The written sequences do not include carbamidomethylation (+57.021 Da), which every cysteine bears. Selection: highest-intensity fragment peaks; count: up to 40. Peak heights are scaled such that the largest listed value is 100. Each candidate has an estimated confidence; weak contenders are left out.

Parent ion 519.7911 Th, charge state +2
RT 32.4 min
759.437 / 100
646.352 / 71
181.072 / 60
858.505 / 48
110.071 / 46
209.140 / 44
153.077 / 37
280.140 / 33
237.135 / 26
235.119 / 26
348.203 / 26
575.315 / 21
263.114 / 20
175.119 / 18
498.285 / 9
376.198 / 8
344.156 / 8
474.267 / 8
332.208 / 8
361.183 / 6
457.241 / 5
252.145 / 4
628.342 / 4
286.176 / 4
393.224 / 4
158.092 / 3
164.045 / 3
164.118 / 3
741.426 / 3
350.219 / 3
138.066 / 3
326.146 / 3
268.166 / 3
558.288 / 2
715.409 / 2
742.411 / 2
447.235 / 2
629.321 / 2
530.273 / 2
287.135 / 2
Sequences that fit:
#1 (+43.01)-HVLATLGER	99%
Modified residues: carbamylation on the N-terminus
Calculated monoisotopic mass: 1037.5618 Da
Precursor mass error: +5.6 ppm
Backbone bonds with an ion: 7 of 8
Protein match: Myosin light chain 3 (MYL3, P08590)
Residues: 155-163
Stretches of unproven order: G7-E8
Peak assignments: 175.119 is y1+, 361.183 is y3+, 474.267 is y4+, 575.315 is y5+, 646.352 is y6+, 759.437 is y7+, 858.505 is y8+, 181.072 is b1+, 280.140 is b2+, 393.224 is b3+, 158.092 is y1-NH3+, 287.135 is y2-NH3+, 344.156 is y3-NH3+, 457.241 is y4-NH3+, 558.288 is y5-NH3+, 628.342 is y6-H2O+, 629.321 is y6-NH3+, 741.426 is y7-H2O+, 742.411 is y7-NH3+, 153.077 is a1+, 252.145 is a2+, 268.166 is LAT-H2O internal, 286.176 is LAT internal, 110.071 is imm(H)

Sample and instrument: Species: Homo sapiens. The sample: clinical group: histologically normal; time: adult; material: heart; extract: basic reversed-phase peptide fractionation; method: basic reversed-phase fractionation, LTQ Orbitrap Velos; fraction: 09. For digestion, trypsin was used. Fragmentation technique: HCD.